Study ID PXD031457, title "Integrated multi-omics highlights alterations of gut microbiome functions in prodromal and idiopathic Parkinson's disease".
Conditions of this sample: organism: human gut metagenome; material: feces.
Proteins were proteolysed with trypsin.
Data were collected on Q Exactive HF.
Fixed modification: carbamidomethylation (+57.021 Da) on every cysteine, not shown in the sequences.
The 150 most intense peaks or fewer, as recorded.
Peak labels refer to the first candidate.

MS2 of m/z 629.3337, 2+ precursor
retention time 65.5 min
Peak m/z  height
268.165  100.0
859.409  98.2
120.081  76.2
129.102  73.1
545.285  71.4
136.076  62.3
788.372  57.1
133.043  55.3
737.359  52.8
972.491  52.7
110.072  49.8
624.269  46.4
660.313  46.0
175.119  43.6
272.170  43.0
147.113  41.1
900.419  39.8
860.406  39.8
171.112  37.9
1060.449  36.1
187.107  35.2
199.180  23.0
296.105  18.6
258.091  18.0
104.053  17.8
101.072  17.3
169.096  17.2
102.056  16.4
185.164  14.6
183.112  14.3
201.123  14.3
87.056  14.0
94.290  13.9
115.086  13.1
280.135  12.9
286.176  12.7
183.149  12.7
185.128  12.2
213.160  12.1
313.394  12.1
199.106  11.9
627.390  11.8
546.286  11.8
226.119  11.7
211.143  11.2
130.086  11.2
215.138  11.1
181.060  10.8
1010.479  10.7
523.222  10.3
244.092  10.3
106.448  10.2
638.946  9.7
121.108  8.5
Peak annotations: 101.072 (imm. Q); 133.043 (imm. C(cam)); 169.096 (b(2)-H2O); 175.119 (y(1)); 187.107 (b(2)); 268.165 (b(3)-H2O); 272.170 (y(2)); 286.176 (b(3)); 545.285 (y(4)); 546.286 (y(4) iso1); 660.313 (y(5)); 788.372 (y(6)); 859.409 (y(7)); 860.406 (y(7) iso1); 972.491 (y(8))
Top candidate: VSVLAQDICPR (confidence 99%)
Precursor error: -1.5 ppm | Bond coverage: 8 of 10 | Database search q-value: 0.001 | Neutral mass: 1256.653 Da